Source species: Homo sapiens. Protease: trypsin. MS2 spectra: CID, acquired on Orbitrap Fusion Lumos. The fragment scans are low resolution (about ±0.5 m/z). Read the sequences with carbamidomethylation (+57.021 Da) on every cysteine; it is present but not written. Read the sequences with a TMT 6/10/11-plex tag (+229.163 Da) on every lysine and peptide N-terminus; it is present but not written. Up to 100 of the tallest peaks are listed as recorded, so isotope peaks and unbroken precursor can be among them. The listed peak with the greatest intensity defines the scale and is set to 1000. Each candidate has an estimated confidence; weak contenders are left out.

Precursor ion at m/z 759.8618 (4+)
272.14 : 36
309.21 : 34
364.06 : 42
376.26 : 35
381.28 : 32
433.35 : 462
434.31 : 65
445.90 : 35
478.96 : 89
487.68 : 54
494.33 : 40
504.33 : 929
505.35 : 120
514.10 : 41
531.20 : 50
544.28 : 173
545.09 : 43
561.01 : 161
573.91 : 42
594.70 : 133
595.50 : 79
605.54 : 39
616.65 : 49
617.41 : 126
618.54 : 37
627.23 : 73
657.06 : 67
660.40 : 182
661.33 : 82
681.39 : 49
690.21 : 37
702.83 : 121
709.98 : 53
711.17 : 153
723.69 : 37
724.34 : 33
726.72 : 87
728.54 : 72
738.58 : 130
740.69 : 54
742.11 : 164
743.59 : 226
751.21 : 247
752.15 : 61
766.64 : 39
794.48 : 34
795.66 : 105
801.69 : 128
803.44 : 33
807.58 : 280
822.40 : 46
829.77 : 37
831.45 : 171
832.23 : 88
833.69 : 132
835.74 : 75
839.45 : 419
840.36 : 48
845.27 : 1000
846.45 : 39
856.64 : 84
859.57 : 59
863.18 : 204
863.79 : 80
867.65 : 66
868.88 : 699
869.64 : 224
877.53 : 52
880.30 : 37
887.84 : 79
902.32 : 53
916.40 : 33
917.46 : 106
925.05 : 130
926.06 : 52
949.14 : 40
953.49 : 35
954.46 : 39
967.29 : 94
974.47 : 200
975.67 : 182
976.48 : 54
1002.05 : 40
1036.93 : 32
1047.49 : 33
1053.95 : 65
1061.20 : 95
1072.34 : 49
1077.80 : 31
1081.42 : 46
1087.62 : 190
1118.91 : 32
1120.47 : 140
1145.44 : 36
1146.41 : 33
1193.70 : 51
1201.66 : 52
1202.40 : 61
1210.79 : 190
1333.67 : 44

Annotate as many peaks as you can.
y1 376.26 | y2 433.35 | y3 504.33 | y4 617.41 | y6 859.57 | y14^2 867.65 | y15^2 925.05 | b4 660.40 | b7 917.46 | b8 974.47 | b9 1087.62 | b9^2 544.28 | b14^2 831.45 | b16^2 953.49 | b18^2 1053.95 | b21^2 1210.79 | y5-NH3 728.54 | y2 isotope 434.31 | y3 isotope 505.35 | y4 isotope 618.54 | b4 isotope 661.33

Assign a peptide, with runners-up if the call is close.
EGDEVGTGITDDNEDENSANQIAGK
How sure: confident, 99%
Competing matches: n/a

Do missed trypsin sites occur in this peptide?
No.

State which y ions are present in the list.
y1, y2, y3, y4, y6, y14 and y15.